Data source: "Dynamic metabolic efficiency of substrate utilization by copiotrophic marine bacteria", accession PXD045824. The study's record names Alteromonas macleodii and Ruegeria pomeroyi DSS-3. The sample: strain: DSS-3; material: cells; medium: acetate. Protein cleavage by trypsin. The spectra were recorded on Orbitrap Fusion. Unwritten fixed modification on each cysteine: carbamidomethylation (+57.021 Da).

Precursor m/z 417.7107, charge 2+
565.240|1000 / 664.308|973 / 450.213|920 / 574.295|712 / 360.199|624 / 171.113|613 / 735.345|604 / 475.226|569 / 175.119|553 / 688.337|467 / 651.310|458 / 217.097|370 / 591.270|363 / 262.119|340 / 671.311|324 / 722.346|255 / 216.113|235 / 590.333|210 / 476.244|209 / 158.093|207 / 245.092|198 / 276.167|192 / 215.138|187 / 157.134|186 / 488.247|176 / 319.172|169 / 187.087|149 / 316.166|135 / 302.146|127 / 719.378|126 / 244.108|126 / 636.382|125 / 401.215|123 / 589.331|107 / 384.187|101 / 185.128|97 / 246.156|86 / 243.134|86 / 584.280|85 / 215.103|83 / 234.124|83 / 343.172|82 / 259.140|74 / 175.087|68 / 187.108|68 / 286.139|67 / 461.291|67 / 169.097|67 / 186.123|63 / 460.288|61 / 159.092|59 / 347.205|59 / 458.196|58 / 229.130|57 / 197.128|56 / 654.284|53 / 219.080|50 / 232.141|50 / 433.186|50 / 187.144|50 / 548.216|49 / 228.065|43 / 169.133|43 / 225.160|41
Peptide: VAVDMSGR (secure)
Modifications: none
Theoretical neutral mass: 833.4065 Da
Precursor error: +0.4 ppm
Explained intensity: 42%
Protein: L-lactate dehydrogenase, putative (SPO0813, Q5LV89)
Organism: Ruegeria pomeroyi
Precursor neutral mass: 833.407 Da
Order not shown by the fragments: none
Peak labels: y1-NH3 158.093; b2 171.113; y1 175.119; int(VD-CO) 187.108; int(VD) 215.103; y4-NH3++ 217.097; int(MS) 219.080; y2 232.141; int(AVD) 286.139; y3-NH3 302.146; y3 319.172; y4-NH3 433.186; y4 450.213; y5-NH3 548.216; y5 565.240; y6 664.308; y7 735.345